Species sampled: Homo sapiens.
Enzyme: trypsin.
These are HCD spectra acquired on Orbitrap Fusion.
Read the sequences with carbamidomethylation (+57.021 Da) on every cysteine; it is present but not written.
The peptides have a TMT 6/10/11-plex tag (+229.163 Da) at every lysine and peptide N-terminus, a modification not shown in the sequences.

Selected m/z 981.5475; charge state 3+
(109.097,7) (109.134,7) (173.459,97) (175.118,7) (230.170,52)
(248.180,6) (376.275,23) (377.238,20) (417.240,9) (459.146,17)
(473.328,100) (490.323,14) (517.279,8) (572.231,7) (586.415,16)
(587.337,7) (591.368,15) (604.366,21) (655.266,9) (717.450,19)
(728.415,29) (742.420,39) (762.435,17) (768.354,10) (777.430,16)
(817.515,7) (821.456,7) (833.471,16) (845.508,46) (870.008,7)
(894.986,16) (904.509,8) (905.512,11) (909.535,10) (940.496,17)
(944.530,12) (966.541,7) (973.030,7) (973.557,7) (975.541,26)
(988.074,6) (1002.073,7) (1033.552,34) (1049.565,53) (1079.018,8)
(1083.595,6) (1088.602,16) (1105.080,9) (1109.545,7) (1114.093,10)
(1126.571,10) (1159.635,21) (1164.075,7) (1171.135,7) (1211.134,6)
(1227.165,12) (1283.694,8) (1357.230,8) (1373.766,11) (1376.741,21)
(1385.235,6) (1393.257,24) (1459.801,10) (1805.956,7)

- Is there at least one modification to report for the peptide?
  Modifications to report: none.

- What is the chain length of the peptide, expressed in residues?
  Residues: 19.

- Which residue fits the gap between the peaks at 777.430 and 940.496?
  Difference 163.066, in line with tyrosine (Y) (residue mass 163.063).

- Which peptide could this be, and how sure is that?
  FINLQPSTLTDKWYGESQK
Match probability: 99%

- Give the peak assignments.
    230.170 tag ion
  376.275 y1
  377.238 b1
  490.323 b2
  587.337 b3-NH3
  591.368 y3
  604.366 b3
  717.450 b4
  742.420 y8 2+
  777.430 y5
  817.515 a5
  845.508 b5
  940.496 y6
  975.541 parent-H2O 3+
  1002.073 b13 2+
  1049.565 y14 2+
  1083.595 b14 2+
  1105.080 y15-NH3 2+
  1109.545 y7-NH3
  1126.571 y7
  1227.165 y17 2+
  1283.694 y18 2+
  1459.801 b11
Probable second peptide in the scan: VVYGGGAAEISCALAVSQEADKCPTLEQYAM[Oxidation]R [z=4] - y1 175.118, b6 762.435, b7 833.471, b8 904.509, b9 1033.552